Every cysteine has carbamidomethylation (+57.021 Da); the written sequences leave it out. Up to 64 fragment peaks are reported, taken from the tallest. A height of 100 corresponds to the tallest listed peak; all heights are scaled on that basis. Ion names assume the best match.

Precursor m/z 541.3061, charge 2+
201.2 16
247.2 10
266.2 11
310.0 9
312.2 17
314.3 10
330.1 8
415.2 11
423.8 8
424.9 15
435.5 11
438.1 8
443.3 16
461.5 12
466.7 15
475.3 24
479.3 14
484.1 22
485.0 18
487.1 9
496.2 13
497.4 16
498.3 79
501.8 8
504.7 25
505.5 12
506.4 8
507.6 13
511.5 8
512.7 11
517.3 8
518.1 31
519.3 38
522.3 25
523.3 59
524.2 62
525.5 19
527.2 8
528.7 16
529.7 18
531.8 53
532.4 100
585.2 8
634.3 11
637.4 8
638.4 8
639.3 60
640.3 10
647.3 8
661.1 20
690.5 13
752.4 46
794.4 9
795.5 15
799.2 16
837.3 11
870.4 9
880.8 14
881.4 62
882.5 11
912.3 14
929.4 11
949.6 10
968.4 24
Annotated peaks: 201.2 b2; 266.2 y2; 312.2 b3-H2O; 330.1 b3; 443.3 b4; 479.3 y4; 532.4 p-H2O 2+; 585.2 b5-H2O; 639.3 y5; 640.3 y5 iso1; 752.4 y6; 881.4 y7; 882.5 y7 iso1; 929.4 b8; 968.4 y8
Sequences that fit:
#1 LSELCNVLK[Label:13C(6)] (99%)
Modifications: a heavy SILAC label on K9
Elemental formula: C40[13C]6H82N12O15S
Mass error: +2.9 ppm
Intensity explained: 32%
Protein: Importin-4 (Ipo4, Q8VI75)
Location: 795-803
Species: Mus musculus

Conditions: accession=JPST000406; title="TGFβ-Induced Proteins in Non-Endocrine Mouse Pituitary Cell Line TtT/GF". The sample is from Mus musculus. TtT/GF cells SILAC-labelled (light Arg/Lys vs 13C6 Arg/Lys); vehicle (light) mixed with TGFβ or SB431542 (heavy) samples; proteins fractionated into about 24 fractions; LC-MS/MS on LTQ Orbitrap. Sample conditions: strain: TtT/GF; material: cultured cells; silac mix: vehicle (light) and SB431542 TGFβ receptor I inhibitor (heavy); fraction: fraction 11. The protease here was trypsin. Mass spectrometer: LTQ Orbitrap. The fragment scans are low resolution (about ±0.5 m/z).